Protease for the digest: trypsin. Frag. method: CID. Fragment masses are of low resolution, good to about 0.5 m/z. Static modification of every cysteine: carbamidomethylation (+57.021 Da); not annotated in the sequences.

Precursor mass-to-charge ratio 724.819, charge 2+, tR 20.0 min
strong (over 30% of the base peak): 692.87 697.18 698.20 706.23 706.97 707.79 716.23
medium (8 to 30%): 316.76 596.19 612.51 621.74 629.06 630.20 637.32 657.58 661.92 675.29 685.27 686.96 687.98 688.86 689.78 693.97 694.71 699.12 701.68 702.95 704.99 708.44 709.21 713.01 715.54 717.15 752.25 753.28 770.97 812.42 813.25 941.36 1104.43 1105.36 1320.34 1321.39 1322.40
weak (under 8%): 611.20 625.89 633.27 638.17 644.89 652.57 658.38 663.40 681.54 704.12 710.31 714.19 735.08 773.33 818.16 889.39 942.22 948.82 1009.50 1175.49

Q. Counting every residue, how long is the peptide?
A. Residue count: 13.

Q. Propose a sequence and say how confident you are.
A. KSEYEDTGSGYGR, probability 99%

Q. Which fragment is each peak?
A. 596.19 y6+; 697.18 y7+; 812.42 y8+; 941.36 y9+; 1104.43 y10+; 1320.34 y12+; 637.32 b5+; 752.25 b6+; 735.08 b6-NH3+; 716.23 parent-H2O++; 638.17 b5+ 13C; 753.28 b6+ 13C; 813.25 y8+ 13C; 942.22 y9+ 13C; 1105.36 y10+ 13C